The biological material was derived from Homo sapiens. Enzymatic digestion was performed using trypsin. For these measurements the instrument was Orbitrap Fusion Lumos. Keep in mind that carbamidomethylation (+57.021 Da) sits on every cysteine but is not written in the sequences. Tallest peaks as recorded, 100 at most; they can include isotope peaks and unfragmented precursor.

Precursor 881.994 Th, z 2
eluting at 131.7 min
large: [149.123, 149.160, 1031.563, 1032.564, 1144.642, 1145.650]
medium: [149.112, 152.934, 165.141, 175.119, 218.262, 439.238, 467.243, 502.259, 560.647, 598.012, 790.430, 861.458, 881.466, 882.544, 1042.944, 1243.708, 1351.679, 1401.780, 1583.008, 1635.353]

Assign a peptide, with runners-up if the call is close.
* FTLGTVLGLATLHTYR (prob. 0.99)

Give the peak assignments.
y1 175.119
y3 439.238
y6 790.430
y7 861.458
y9 1031.563
y10 1144.642
y11 1243.708
y13 1401.780
b5-H2O 502.259
y9 isotope 1032.564
y10 isotope 1145.650

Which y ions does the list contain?
y1, y3, y6, y7, y9, y10, y11 and y13.

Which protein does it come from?
Sphingosine kinase 2 (SPHK2, Q9NRA0), residues 358 to 373.

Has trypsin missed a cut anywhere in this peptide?
Zero missed sites.